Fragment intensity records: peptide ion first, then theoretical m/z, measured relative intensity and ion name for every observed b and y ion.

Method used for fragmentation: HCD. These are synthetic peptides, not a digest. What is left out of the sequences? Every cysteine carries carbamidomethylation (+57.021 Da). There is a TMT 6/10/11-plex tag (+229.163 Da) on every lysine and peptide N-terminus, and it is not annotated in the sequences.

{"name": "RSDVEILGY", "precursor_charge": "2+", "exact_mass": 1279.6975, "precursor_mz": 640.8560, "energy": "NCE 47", "mz": [182.08, 239.10, 344.20, 386.27, 408.72, 465.27, 473.30, 588.33, 687.40, 816.44, 929.53], "RelativeIntensity": [0.41, 0.18, 0.16, 0.12, 1.00, 0.06, 0.04, 0.65, 0.18, 0.65, 0.04], "ann": ["y1", "y2", "b4²⁺", "b1", "b5²⁺", "y4", "b2", "b3", "b4", "b5", "b6"]}

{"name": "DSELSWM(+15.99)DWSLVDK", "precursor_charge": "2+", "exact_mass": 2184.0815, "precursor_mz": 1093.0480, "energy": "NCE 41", "mz": [345.20, 376.28, 432.23, 491.30, 561.27, 590.37, 674.36, 703.46, 761.39, 790.49, 947.47, 976.57, 1209.53], "RelativeIntensity": [0.36, 1.00, 0.23, 0.32, 0.87, 0.21, 0.49, 0.12, 0.47, 0.13, 0.10, 0.13, 0.03], "ann": ["b1", "y1", "b2", "y2", "b3", "y3", "b4", "y4", "b5", "y5", "b6", "y6", "b8"]}

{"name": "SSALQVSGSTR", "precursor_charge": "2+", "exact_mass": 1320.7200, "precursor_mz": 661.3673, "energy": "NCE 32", "mz": [175.12, 276.17, 317.20, 404.23, 420.22, 475.27, 507.25, 588.36, 606.32, 716.41, 734.38, 815.48, 847.46, 902.51, 918.50, 959.54, 1005.53, 1046.57], "RelativeIntensity": [1.00, 0.19, 0.44, 0.26, 0.12, 0.53, 0.25, 0.51, 0.29, 0.91, 0.33, 0.61, 0.32, 0.33, 0.32, 0.21, 0.51, 0.30], "ann": ["y1", "y2", "b1", "b2", "y4", "b3", "y5", "b4", "y6", "b5", "y7", "b6", "y8", "b7", "y9", "b8", "y10", "b9"]}

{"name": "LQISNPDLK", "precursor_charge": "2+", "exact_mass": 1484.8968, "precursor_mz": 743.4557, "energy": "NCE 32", "mz": [343.25, 351.22, 376.28, 471.31, 489.36, 584.40, 604.39, 671.43, 701.44, 785.47, 815.48, 882.52, 902.51, 997.55, 1015.60, 1110.64, 1143.66], "RelativeIntensity": [0.47, 0.01, 0.34, 0.65, 1.00, 0.32, 0.04, 0.22, 0.64, 0.46, 0.16, 0.03, 0.36, 0.50, 0.18, 0.08, 0.17], "ann": ["b1", "y4²⁺", "y1", "b2", "y2", "b3", "y3", "b4", "y4", "b5", "y5", "b6", "y6", "b7", "y7", "b8", "y8"]}

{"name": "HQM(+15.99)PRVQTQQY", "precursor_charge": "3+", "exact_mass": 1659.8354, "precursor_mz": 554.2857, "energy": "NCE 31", "mz": [182.08, 248.15, 310.14, 321.67, 367.23, 448.24, 495.29, 497.78, 561.81, 612.33, 642.32, 676.36, 740.39], "RelativeIntensity": [0.31, 0.09, 0.06, 0.08, 0.13, 0.06, 0.06, 0.04, 0.45, 0.47, 0.03, 1.00, 0.43], "ann": ["y1", "b2²⁺", "y2", "b3²⁺", "b1", "b5²⁺", "b2", "b6²⁺", "b7²⁺", "b8²⁺", "b3", "b9²⁺", "b10²⁺"]}

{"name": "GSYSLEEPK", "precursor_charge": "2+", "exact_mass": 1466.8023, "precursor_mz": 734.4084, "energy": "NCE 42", "mz": [287.19, 374.22, 376.28, 473.33, 537.29, 602.37, 624.32, 731.41, 737.40, 844.50, 866.45, 931.53, 995.49, 1094.59, 1181.63], "RelativeIntensity": [0.20, 0.30, 0.21, 1.00, 0.18, 0.08, 0.31, 0.07, 0.16, 0.03, 0.31, 0.04, 0.21, 0.01, 0.01], "ann": ["b1", "b2", "y1", "y2", "b3", "y3", "b4", "y4", "b5", "y5", "b6", "y6", "b7", "y7", "y8"]}